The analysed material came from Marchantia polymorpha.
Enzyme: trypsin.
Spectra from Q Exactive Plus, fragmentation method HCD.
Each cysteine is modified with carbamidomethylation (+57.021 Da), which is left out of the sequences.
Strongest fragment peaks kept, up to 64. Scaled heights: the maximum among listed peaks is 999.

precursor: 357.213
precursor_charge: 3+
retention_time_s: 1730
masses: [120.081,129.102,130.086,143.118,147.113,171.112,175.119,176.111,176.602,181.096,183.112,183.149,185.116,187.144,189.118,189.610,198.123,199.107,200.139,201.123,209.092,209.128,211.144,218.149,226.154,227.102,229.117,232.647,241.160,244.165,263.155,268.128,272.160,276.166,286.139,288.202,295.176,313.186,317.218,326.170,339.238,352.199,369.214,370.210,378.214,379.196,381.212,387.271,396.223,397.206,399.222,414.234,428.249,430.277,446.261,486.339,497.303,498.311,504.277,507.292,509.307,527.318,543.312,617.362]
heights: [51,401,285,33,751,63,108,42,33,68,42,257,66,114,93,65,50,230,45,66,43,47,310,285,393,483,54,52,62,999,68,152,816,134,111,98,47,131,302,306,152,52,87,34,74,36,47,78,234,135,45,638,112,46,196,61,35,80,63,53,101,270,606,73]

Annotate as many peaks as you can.
y1-H2O = 129.102, y1-NH3 = 130.086, VA-CO internal = 143.118, y1 = 147.113, VA internal = 171.112, IP-CO internal = 183.149, b4-NH3 2+ = 199.107, y2-H2O = 200.139, y2-NH3 = 201.123, PE-H2O internal = 209.092, b2-NH3 = 209.128, IP internal = 211.144, y2 = 218.149, b2 = 226.154, PE internal = 227.102, EV internal = 229.117, y5-H2O 2+ = 263.155, PTS-H2O internal = 268.128, y5 2+ = 272.160, PTS internal = 286.139, y3 = 317.218, PEV internal = 326.170, b4-H2O = 396.223, b4-NH3 = 397.206, PTSI internal = 399.222, b4 = 414.234, y4-H2O = 428.249, y4 = 446.261, b5-H2O = 509.307, b5 = 527.318, y5 = 543.312

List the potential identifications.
{"KPTSIPEVAK": "98%"}

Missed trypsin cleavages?
The peptide contains none.

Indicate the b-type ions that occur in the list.
b2, b4 and b5.

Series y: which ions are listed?
y1, y2, y3, y4 and y5.

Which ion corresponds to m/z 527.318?
m/z 527.318: b5, the first 5 residues (KPTSI), charge 1+.